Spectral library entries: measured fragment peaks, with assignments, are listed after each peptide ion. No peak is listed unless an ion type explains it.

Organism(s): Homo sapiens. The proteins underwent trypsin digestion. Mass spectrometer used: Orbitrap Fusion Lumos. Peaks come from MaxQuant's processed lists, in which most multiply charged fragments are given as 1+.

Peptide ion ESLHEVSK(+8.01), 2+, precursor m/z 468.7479
110.071 13 imm(H)
137.117 56 y1-18
155.127 41 y1
189.087 8 a2
199.071 12 b2-18
217.082 11 b2
224.149 12 y2-18
242.159 35 y2
341.228 15 y3
366.178 7 internal HEV
449.215 26 b4-18
452.260 8 y4-18
578.258 46 b5-18
589.319 6 y5-18
596.269 16 b5
607.330 94 y5
677.327 35 b6-18
695.338 15 b6
720.415 53 y6
764.359 22 b7-18
782.370 21 b7
807.447 44 y7
936.489 100 precursor
Confidence: near certain, 99%

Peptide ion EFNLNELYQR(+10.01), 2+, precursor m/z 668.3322
120.081 21 imm(F)
136.076 4 imm(Y)
185.127 8 y1
200.139 8 internal NL-28
228.134 5 internal NL
244.093 2 internal NE
249.123 21 a2
259.108 12 b2-18
277.118 10 b2
313.186 16 y2
357.175 3 internal LNE
373.151 45 b3-18
391.161 17 b3
476.249 28 y3
486.234 7 b4-18
589.333 23 y4
700.369 4 y5-18
718.377 42 y5
729.322 8 b6-18
815.392 12 y6-17
832.419 100 y6
843.387 7 b7-17
945.502 44 y7
1059.546 55 y8
Confidence: near certain, 99%